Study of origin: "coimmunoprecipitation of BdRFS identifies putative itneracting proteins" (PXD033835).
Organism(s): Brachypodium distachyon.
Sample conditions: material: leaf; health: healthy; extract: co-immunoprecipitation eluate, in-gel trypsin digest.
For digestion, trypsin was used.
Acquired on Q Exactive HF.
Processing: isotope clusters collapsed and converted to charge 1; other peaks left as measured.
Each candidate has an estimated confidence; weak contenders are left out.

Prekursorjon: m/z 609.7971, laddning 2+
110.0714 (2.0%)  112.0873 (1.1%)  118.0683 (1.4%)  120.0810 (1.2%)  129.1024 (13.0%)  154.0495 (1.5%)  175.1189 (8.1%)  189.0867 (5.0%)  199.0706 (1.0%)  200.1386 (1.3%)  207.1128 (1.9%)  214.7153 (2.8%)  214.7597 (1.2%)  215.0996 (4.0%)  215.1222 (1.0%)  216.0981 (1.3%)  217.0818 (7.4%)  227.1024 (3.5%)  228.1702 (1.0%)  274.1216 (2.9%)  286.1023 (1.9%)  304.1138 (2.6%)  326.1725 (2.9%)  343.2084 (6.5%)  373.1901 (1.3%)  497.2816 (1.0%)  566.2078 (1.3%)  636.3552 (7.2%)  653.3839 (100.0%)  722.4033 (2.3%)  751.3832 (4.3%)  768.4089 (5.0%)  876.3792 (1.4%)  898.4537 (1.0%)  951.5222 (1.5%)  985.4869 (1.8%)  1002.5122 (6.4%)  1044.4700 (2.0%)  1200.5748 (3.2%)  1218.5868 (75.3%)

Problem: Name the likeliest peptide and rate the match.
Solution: SESFDGPRPAR
Posterior probability: 0.99

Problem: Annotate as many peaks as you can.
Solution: y6 at 653.3839, precursor at 1218.5868, y1 at 175.1189, b2 at 217.0818, y6-NH3 at 636.3552, y3 at 343.2084, y9 at 1002.5122, y7 at 768.4089, a2 at 189.0867, y7-NH3 at 751.3832, b3 at 304.1138, b10 at 1044.4700, b3-H2O at 286.1023, y9-NH3 at 985.4869, b8 at 876.3792, b5 at 566.2078, imm. F at 120.0810, imm. R-NH3 at 112.0873, b2-H2O at 199.0706, y8-NH3 at 898.4537

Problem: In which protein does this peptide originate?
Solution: Uncharacterized protein (LOC100827723, I1IQE0), residues 73 to 83.

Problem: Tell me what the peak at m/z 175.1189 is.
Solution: The peak at m/z 175.1189 comes from y1, that is, the last residue (R), charge 1+.

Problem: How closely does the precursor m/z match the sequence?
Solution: The calculated value is m/z 609.7967, and the resulting error is +0.6 ppm.